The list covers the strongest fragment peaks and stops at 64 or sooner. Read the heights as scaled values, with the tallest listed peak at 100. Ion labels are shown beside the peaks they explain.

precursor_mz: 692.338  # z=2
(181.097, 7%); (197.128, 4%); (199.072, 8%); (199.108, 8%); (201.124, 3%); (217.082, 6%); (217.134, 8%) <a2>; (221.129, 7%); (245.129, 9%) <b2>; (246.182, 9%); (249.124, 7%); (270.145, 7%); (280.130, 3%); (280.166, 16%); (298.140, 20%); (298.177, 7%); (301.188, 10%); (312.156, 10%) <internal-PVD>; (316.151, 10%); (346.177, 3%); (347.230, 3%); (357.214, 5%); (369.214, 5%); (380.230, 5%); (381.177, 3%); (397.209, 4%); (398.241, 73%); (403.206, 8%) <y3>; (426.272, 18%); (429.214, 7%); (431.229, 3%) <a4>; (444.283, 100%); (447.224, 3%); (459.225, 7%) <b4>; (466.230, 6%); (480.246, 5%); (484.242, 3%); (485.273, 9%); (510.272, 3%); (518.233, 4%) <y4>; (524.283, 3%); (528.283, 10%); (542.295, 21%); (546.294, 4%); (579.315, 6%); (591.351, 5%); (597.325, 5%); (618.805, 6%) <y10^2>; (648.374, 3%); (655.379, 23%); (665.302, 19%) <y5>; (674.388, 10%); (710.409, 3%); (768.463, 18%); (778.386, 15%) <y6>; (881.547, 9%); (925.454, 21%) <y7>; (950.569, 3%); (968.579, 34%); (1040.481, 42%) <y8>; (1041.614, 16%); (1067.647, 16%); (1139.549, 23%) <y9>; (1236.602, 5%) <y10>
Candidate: FPVDFIFDNNR
Confidence: 99%
Mods: none; Explained intensity: 24%; Bond coverage: 8 of 10; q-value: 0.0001; Residues the ladder does not order: N9-R11

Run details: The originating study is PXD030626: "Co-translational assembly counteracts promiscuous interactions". The sample material stems from Saccharomyces cerevisiae. Sample details: material: affinity pull-down eluate. Digestion was done with trypsin. Spectra were acquired on Orbitrap Fusion Lumos. Processing: isotope clusters collapsed and converted to charge 1; other peaks left as measured.